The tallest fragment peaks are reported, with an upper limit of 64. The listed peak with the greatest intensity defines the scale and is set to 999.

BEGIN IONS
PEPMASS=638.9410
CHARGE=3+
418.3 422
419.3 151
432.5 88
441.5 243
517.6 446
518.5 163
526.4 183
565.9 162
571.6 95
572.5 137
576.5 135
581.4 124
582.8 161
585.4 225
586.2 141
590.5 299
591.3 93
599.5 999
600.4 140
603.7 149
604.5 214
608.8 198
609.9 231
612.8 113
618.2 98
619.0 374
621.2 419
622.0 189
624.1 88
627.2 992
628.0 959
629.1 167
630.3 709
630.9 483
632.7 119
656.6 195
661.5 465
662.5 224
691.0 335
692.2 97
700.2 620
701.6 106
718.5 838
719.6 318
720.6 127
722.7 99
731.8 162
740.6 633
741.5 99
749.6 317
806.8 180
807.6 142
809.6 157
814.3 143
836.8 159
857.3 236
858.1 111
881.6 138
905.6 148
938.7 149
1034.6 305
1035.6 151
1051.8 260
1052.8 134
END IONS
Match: DSTNDRTDEYGGSVENR (confidence 0.99)
PTMs: none
Theoretical neutral mass: 1913.7987 Da
Error: +1.3 ppm
Bonds covered: 9 of 16
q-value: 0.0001
Observed mass: 1913.801 Da
Peak identities:
ion	m/z
y4+	517.6
y5+	604.5
y6+	661.5
y7+	718.5
y8+	881.6
y8++	441.5
y14++	806.8
y15++	857.3
b8+	905.6
b9+	1034.6
b10++	599.5
b12++	656.6
b13++	700.2
b15++	814.3
y3+ or b4+	418.3
b14-H2O++ or y13-H2O++	740.6
y13++ or b14++	749.6
y4+ M+1	518.5
y6+ M+1	662.5
y7+ M+1	719.6
b9+ M+1	1035.6

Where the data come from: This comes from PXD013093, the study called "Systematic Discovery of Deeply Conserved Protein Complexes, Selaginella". In terms of species, the sample is from Selaginella moellendorffii. Protease used: trypsin. The instrument was Orbitrap Fusion Lumos. Low-resolution MS/MS; allow 0.5 m/z on fragment masses.